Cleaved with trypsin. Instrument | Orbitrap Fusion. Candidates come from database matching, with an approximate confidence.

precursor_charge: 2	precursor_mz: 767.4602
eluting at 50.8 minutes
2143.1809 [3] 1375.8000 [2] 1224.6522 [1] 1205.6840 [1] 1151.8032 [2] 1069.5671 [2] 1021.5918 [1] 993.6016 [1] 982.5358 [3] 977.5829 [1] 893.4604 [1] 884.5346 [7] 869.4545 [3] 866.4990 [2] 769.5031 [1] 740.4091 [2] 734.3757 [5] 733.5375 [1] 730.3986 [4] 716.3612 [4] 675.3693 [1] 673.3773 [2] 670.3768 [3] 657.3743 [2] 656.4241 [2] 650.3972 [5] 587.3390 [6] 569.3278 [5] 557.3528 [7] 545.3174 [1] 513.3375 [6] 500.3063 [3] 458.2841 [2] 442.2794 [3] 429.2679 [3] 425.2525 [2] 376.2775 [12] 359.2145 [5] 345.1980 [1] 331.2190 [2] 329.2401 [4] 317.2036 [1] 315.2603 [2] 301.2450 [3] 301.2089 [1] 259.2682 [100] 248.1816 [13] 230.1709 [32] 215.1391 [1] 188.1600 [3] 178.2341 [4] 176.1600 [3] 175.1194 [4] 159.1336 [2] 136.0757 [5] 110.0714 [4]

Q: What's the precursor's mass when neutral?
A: Applying (m/z − 1.00728) × 2 yields 1532.906 Da.

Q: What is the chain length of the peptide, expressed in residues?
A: The peptide is 9 residues long.

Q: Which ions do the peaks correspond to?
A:
  376.2775 y1
  513.3375 y2
  650.3972 y3
  977.5829 y6
  1205.6840 y8
  329.2401 b1
  557.3528 b3
  656.4241 b4
  769.5031 b5
  884.5346 b6
  1021.5918 b7
  301.2450 a1
  993.6016 a7
  110.0714 imm(H)
  230.1709 whole tag

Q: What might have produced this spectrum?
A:
- [TMT6plex]-VLDVLDHHK[TMT6plex]	secure
Apparently also in the isolation window: [TMT6plex]-EVSQGYEC[Carbamidomethyl]GITIK[TMT6plex]K[TMT6plex]/3 at m/z 767.10, with b2 458.2841, b3 545.3174, b4 673.3773, b5 730.3986, y2 733.5375, b6 893.4604